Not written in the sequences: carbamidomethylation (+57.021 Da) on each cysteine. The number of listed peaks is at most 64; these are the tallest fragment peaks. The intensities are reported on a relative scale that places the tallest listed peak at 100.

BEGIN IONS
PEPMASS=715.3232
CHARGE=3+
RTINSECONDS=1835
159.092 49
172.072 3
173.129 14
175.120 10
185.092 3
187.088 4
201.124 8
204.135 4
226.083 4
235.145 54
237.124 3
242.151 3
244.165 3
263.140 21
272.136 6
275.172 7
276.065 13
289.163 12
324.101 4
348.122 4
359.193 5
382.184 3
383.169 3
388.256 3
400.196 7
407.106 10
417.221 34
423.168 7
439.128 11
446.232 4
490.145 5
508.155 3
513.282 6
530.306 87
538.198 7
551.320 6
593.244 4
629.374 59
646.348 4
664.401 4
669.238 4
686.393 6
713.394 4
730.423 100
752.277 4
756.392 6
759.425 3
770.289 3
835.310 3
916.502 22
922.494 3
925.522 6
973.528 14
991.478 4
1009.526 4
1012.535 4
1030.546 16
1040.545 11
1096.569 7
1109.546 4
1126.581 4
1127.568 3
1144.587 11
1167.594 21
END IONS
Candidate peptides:
1. VYCDMTTENGGWTVIQNR | secure
Modifications: only the fixed ones
Monoisotopic mass: 2142.9463 Da
Error: +0.7 ppm
Matched intensity: 81%
Bond coverage: 15 of 17
Precursor neutral mass: 2142.948 Da
Fragment ions: 159.092: imm W, 172.072: internal-NG, 173.129: internal-TV-CO, 175.120: y1, 201.124: internal-TV, 235.145: a2, 242.151: internal-IQ, 263.140: b2, 272.136: y2-NH3, 276.065: internal-CD, 289.163: y2, 324.101: internal-YC, 348.122: internal-DMT, 400.196: y3-NH3, 407.106: internal-CDM, 417.221: y3, 423.168: b3, 439.128: internal-YCD, 508.155: internal-CDMT, 513.282: y4-NH3, 530.306: y4, 538.198: b4, 629.374: y5, 669.238: b5, 713.394: y6-NH3, 730.423: y6, 752.277: b6-H2O, 770.289: b6, 916.502: y7, 973.528: y8, 1012.535: y9-H2O, 1030.546: y9, 1126.581: y10-H2O, 1127.568: y10-NH3, 1144.587: y10

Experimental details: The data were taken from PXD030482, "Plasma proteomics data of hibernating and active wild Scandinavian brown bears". The sample was taken from Ursus arctos arctos. Sample conditions: material: blood plasma (EDTA); extract: 50K MWCO filter permeate. Proteins were cut into peptides with trypsin. Fragmentation: HCD; instrument: Q Exactive HF.